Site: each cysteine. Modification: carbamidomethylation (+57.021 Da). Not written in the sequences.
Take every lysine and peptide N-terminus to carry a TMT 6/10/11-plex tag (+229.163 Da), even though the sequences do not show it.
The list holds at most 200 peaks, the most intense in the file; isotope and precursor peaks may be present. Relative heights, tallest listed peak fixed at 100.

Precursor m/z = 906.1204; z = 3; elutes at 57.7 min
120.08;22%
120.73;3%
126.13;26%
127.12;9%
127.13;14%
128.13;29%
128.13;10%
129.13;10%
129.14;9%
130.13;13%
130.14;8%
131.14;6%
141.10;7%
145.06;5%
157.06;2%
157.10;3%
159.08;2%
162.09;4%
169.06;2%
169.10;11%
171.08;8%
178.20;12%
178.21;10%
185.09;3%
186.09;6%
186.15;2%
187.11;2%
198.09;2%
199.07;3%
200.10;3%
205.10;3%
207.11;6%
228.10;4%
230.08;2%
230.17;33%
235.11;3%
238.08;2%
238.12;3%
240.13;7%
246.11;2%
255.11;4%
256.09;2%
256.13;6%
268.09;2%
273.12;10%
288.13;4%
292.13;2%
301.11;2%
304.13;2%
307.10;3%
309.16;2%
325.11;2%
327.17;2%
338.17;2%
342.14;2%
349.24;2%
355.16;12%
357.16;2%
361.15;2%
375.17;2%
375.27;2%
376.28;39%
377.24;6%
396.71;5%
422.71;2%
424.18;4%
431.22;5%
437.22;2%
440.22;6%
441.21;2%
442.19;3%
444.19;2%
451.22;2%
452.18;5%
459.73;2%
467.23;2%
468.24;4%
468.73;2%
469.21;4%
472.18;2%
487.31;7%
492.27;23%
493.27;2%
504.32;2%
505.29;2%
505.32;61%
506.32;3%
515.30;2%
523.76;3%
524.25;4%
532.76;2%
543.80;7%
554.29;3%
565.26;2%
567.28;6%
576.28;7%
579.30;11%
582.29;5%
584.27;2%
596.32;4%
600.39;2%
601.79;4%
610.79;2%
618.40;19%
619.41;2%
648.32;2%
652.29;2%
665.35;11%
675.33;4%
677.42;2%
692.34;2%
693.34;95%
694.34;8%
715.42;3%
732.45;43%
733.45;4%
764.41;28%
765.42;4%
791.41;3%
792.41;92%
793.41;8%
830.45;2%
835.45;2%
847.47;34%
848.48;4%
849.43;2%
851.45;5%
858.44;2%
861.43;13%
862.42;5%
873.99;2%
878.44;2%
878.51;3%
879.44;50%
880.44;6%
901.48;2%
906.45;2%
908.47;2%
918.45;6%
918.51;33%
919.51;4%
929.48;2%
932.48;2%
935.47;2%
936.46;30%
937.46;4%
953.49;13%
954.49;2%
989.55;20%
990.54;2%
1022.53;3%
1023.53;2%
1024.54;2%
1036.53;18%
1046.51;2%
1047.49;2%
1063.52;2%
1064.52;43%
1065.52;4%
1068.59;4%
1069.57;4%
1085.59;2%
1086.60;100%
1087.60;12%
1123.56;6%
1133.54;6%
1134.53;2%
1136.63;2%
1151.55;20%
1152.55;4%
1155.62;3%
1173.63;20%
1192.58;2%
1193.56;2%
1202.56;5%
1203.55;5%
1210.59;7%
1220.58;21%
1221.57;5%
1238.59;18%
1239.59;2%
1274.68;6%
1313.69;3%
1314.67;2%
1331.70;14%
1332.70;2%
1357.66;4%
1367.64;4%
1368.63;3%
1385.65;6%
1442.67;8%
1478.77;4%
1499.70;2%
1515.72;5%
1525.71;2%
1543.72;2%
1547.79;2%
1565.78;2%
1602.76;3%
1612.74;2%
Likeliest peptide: FDSNVSGQSSFGTSPAADNIEK
Est. probability: 0.99
Formula: C111[13C]8H184N28[15N]2O42 | Calculated monoisotopic mass: 2715.3393 Da | Precursor mass error: +0.0 ppm | Explained intensity: 84% | Bonds covered: 21 of 21 | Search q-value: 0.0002 | Organism: Mus musculus | Neutral mass: 2715.339 Da
Fragment assignments: y8 at 1086.60 | b4 at 693.34 | b5 at 792.41 | y2 at 505.32 | b6 at 879.44 | b8 at 1064.52 | y4 at 732.45 | y1 at 376.28 | y5 at 847.47 | y6 at 918.51 | intact tag at 230.17 | b7 at 936.46 | tag reporter at 128.13 | a5 at 764.41 | tag reporter at 126.13 | b2 at 492.27 | F immonium at 120.08 | b10-H2O at 1220.58 | y7 at 989.55 | y9 at 1173.63 | b9 at 1151.55 | y3 at 618.40 | a8 at 1036.53 | b10 at 1238.59 | y11 at 1331.70 | tag reporter at 127.13 | tag reporter at 130.13 | b6-H2O at 861.43 | y8+i at 1087.60 | int. PAAD at 355.16 | int. PA at 169.10 | b3 at 579.30 | a4 at 665.35 | tag reporter at 129.13 | tag reporter at 128.13 | int. SGQ at 273.12 | tag reporter at 129.14 | tag reporter at 127.12 | b5+i at 793.41 | tag reporter at 130.14 | b12 at 1442.67 | b4+i at 694.34 | y2-H2O at 487.31 | y8²⁺ at 543.80 | int. PA-CO at 141.10 | int. PAA at 240.13 | a10 at 1210.59 | b7-H2O at 918.45 | b9-H2O at 1133.54 | tag reporter at 131.14 | int. SF-CO at 207.11 | b1 at 377.24 | y10 at 1274.68 | b6+i at 880.44 | int. GQ at 186.09 | b11 at 1385.65 | a9 at 1123.56 | int. SPA at 256.13 | a6 at 851.45 | int. SG at 145.06 | b10-H2O+i at 1221.57 | int. PAADNI at 582.29 | b6-NH3 at 862.42 | a13 at 1515.72 | y6+i at 919.51 | y8-H2O at 1068.59 | int. GTS-H2O at 228.10 | a11 at 1357.66 | y12 at 1478.77 | y8-NH3 at 1069.57 | int. PAADN at 469.21 | int. SGQ-H2O at 255.11 | b8+i at 1065.52 | a5+i at 765.42 | y4+i at 733.45 | b4-H2O at 675.33 | b9+i at 1152.55 | y5+i at 848.48 | b11-H2O at 1367.64 | b7+i at 937.46 | y4-NH3 at 715.42 | int. SP-CO at 157.10 | int. SPA-H2O at 238.12 | y9-H2O at 1155.62 | y2+i at 506.32 | int. SP at 185.09 | int. SF at 235.11 | int. FG at 205.10 | y11-H2O at 1313.69 | a1 at 349.24 | b13 at 1543.72 | int. ADN at 301.11 | y6-NH3 at 901.48 | b13-H2O at 1525.71 | y11-NH3 at 1314.67 | int. DN at 230.08 | y7+i at 990.54 | b10+i at 1239.59 | y11+i at 1332.70 | int. SPAA at 327.17 | b14-H2O at 1612.74 | b8-H2O at 1046.51 | int. GT at 159.08 | b8-NH3 at 1047.49 | y5-NH3 at 830.45 | b2+i at 493.27 | y13-H2O at 1547.79 | y3-H2O at 600.39 | int. SFG at 292.13 | int. VS at 187.11 | y3+i at 619.41 | int. GTS at 246.11 | a7 at 908.47

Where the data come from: The sample is from Mus musculus. Sample conditions: run type: fraction series; material: liver; genotype: Hlcs floxed; time: 24 h fasted; tmt mix: eGFP-injected control and iCre-injected Hlcs liver knockout; fraction: 13. Enzymatic digestion was performed using trypsin. Mass spectrometer: Orbitrap Fusion Lumos. Fragmentation method: HCD.